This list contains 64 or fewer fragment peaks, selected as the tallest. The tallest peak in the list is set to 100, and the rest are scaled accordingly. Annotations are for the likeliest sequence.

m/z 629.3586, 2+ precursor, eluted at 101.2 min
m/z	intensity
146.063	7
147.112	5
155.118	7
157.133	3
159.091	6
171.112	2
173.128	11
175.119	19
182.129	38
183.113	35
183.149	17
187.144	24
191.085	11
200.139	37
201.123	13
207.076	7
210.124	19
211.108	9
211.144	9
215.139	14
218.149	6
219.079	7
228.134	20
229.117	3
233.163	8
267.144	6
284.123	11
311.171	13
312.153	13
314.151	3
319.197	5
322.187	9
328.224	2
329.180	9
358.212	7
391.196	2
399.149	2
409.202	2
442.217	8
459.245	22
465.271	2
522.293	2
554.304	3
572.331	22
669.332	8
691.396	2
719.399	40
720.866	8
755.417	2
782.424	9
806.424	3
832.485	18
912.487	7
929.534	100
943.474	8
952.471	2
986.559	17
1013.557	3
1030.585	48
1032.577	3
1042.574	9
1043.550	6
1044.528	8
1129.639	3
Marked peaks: y1 (175.12), y2 (322.19), y3 (459.25), y4 (572.33), y5 (719.40), y6 (832.49), y7 (929.53), y7++ (465.27), y8 (1030.59), b2 (228.13), b3 (329.18), y3-NH3 (442.22), y8-NH3 (1013.56), b2-H2O (210.12), b2-NH3 (211.11), b3-H2O (311.17), b3-NH3 (312.15), b5-NH3 (522.29), a2 (200.14), int. VT-CO (173.13), int. VT-H2O (183.11), int. PL-CO (183.15), int. VT (201.12), int. PL (211.14), int. PLF (358.21)
Interpretation: QVTPLFIHFR
Confidence: secure
Elemental formula: C61H92N16O13
Theoretical neutral mass: 1256.7030 Da
Share of listed intensity explained: 65%
Source protein: Aminopeptidase N (ANPEP, P15144)
Residues: 725-734
Species: Homo sapiens
Observed mass: 1256.703 Da
Order not shown by the fragments: Q1-V2

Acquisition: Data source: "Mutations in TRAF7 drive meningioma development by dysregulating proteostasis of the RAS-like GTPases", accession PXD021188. The sample material stems from Homo sapiens. The study asks how loss of the E3 ubiquitin ligase TRAF7, mutated in meningioma, rewires the proteome of primary meningeal cells. These shotgun proteome runs likely compare TRAF7 knockdown (shTRAF7) with GFP control knockdown (shGFP), in triplicate. The sample: material: primary meningeal cells; extract: tryptic digest, total proteome. Cleavage enzyme: trypsin. Spectrometer: Q Exactive HF.